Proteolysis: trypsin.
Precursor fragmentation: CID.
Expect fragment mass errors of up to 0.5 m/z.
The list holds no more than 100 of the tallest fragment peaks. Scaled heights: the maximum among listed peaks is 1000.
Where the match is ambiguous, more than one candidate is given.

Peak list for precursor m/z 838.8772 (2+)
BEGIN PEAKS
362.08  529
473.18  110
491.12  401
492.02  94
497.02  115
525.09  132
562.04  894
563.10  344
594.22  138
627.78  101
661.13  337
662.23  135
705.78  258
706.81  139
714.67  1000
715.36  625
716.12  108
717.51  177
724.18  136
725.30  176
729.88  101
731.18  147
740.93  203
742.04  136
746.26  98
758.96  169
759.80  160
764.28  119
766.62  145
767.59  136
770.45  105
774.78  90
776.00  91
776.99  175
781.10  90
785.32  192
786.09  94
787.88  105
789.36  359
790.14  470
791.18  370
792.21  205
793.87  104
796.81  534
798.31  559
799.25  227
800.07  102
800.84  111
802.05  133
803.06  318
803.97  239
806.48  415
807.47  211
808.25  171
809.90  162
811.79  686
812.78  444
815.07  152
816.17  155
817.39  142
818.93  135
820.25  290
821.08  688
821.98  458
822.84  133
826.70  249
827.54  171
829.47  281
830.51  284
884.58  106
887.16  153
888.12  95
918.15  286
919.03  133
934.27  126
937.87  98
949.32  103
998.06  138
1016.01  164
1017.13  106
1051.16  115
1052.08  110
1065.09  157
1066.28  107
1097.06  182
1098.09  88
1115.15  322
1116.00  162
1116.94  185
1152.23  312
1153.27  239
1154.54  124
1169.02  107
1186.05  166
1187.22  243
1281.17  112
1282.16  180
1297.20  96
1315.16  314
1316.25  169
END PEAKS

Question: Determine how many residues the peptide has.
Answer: Length: 14 residues.

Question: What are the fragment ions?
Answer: 362.08 = y3 +SQK; 491.12 = y4 +E; 562.04 = y5 +A; 661.13 = y6 +V; 790.14 = y7 +E; 918.15 = y8 +Q; 1152.23 = y10 +SF; 1281.17 = y11 +E; 714.67 = y12^2 +M[+15.9949]; 525.09 = b4; 758.96 = b6 +SF; 887.16 = b7 +Q; 1115.15 = b9 +EV; 1315.16 = b11 +AE; 740.93 = b6-18; 497.02 = a4; 492.02 = y4+i; 563.10 = y5+i; 662.23 = y6+i; 888.12 = b7+i; 919.03 = y8+i; 1116.00 = b9+i; 1153.27 = y10+i; 1316.25 = b11+i

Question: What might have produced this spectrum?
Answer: {"TFM[+15.9949]ESFQEVAESQK": 0.99}

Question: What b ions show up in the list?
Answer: b4, b6, b7, b9 and b11.

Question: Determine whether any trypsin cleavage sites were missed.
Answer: None present.

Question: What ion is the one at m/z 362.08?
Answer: For m/z 362.08, the assignment is y3: the last 3 residues (SQK), charge 1+.